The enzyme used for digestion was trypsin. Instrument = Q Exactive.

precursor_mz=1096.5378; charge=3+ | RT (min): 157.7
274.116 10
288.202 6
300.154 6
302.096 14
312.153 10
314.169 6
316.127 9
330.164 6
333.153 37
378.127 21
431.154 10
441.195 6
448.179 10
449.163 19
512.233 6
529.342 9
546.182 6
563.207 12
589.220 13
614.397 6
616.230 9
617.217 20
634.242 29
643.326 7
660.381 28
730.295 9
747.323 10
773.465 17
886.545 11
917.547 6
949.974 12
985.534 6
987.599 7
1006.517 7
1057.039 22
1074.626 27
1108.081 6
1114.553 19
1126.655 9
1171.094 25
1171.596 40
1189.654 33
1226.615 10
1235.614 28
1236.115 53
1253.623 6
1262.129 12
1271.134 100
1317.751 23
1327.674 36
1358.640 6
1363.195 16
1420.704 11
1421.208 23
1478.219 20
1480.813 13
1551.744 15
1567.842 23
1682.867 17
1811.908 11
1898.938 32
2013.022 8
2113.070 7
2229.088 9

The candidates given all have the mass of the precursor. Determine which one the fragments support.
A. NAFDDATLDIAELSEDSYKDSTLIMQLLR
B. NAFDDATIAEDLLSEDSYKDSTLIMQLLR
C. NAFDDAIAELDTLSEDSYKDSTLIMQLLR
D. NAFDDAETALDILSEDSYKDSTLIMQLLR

C
Matches (b and y ions) = 25 for A, 25 for B, 32 for C and 25 for D.

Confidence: 99%
Identified fragments: 288.202 is y2 | 300.154 is internal DAI | 302.096 is internal DDA | 312.153 is internal LDT-H2O | 314.169 is internal IAE | 316.127 is b3-NH3 | 330.164 is internal LDT | 333.153 is b3 | 378.127 is internal FDD | 431.154 is b4-NH3 | 448.179 is b4 | 449.163 is internal AFDD | 529.342 is y4 | 546.182 is b5-NH3 | 563.207 is b5 | 616.230 is b6-H2O | 617.217 is b6-NH3 | 634.242 is b6 | 660.381 is y5 | 730.295 is b7-NH3 | 747.323 is b7 | 773.465 is y6 | 886.545 is y7 | 949.974 is y16++ | 987.599 is y8 | 1006.517 is y17++ | 1057.039 is y18++ | 1074.626 is y9 | 1114.553 is y19++ | 1171.094 is y20++ | 1171.596 is y20++ 13C | 1189.654 is y10 | 1226.615 is y21-H2O++ | 1235.614 is y21++ | 1236.115 is y21++ 13C | 1262.129 is y22-H2O++ | 1271.134 is y22++ | 1317.751 is y11 | 1327.674 is y23++ | 1363.195 is y24++ | 1420.704 is y25++ | 1421.208 is y25++ 13C | 1478.219 is y26++ | 1480.813 is y12 | 1551.744 is y27++ | 1567.842 is y13 | 1682.867 is y14 | 1811.908 is y15 | 1898.938 is y16 | 2113.070 is y18